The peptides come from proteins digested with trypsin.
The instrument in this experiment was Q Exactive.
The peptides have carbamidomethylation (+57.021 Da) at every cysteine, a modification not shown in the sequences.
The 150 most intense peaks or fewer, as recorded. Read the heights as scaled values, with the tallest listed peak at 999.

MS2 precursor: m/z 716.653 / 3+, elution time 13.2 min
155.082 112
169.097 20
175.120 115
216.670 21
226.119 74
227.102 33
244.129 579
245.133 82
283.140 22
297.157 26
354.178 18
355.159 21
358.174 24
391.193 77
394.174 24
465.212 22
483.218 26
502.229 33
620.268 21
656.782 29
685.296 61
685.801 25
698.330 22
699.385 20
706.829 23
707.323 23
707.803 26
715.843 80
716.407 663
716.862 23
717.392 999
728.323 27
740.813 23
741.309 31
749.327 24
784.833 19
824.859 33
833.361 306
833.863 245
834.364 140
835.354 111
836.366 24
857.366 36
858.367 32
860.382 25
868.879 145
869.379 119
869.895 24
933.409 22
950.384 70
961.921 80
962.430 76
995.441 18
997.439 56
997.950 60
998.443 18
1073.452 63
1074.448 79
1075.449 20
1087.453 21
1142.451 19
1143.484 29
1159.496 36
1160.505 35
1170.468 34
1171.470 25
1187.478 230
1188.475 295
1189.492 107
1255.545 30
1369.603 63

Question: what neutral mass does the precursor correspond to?
Computed: 2146.937 Da. Method: (m/z − 1.00728) × 3.

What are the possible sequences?
1) GPAGEAPAQGGPAHDGGTGGDSER	0.99

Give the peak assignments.
175.120 -> y1, 391.193 -> y3, 620.268 -> y6, 835.354 -> y9, 950.384 -> y10, 1087.453 -> y11, 1255.545 -> y13, 656.782 -> y14^2, 1369.603 -> y15, 685.296 -> y15^2, 749.327 -> y16^2, 784.833 -> y17^2, 833.361 -> y18^2, 868.879 -> y19^2, 933.409 -> y20^2, 961.921 -> y21^2, 997.439 -> y22^2, 155.082 -> b2, 226.119 -> b3, 283.140 -> b4, 483.218 -> b6, 740.813 -> y16-17^2, 824.859 -> y18-17^2, 860.382 -> y19-17^2, 394.174 -> b5-18, 465.212 -> b6-18, 169.097 -> int. PA, 297.157 -> int. PAQ, 354.178 -> int. PAQG, 685.801 -> y15^2 M+1, 741.309 -> y16-17^2 M+1, 833.863 -> y18^2 M+1, 834.364 -> y18^2 M+2, 869.379 -> y19^2 M+1, 962.430 -> y21^2 M+1
Likely co-fragmented peptide: RDETPEESENPQ, 2+, precursor 715.80. Ions: 244.129 -> y2, 358.174 -> y3, 502.229 -> b4, 728.323 -> b6, 857.366 -> b7, 1187.478 -> b10